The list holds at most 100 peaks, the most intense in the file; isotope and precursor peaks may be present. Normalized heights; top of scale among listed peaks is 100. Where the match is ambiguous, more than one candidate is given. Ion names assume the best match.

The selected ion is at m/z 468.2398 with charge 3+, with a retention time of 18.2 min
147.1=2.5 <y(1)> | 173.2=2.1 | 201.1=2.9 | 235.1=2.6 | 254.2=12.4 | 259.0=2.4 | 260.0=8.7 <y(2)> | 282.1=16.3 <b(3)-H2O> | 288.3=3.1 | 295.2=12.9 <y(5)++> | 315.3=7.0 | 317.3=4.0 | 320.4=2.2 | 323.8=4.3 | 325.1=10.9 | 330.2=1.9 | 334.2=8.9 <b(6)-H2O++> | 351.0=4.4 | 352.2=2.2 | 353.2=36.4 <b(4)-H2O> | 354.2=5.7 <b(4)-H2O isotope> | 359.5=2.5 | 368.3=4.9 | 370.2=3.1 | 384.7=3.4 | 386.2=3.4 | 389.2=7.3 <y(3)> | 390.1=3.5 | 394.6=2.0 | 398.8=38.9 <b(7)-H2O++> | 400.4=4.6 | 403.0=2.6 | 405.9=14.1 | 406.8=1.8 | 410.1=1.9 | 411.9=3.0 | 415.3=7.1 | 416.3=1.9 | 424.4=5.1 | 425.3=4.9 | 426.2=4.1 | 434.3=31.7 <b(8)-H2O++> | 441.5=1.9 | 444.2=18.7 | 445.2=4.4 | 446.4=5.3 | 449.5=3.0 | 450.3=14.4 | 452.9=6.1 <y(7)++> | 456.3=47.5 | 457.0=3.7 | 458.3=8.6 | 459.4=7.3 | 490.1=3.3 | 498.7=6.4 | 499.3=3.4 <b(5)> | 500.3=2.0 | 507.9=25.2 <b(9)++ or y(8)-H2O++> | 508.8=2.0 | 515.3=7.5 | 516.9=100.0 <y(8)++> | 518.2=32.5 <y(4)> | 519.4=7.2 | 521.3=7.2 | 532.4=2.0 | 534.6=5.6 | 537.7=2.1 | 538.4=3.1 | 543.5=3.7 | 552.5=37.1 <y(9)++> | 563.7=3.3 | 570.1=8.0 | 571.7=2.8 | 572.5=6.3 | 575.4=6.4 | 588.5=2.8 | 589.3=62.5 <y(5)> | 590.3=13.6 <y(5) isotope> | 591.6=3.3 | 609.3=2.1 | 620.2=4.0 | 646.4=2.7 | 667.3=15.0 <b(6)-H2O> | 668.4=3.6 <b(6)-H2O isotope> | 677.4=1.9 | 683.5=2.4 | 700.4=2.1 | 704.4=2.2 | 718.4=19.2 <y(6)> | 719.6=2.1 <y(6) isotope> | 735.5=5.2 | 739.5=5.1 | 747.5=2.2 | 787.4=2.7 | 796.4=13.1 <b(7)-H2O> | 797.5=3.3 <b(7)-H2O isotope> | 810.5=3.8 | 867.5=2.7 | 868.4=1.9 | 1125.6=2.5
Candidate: EGIAKE[Carbamidomethyl]EAEELK - 0.55; EGIAK[Carbamidomethyl]EEAEELK - 0.20
Neutral mass: 1401.698 Da

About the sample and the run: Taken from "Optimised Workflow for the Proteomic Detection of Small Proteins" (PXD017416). The sample is from Bacillus subtilis subsp. subtilis str. 168. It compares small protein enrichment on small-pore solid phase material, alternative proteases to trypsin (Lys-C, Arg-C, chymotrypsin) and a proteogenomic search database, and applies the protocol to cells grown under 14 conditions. The sample: strain: 168 trp+; material: cells (intracellular proteins); extract: Lys-C digest; method: LTQ Orbitrap Elite, CID. For digestion, trypsin was used. The method of fragmentation was CID. Fragment tolerance: 0.5 m/z.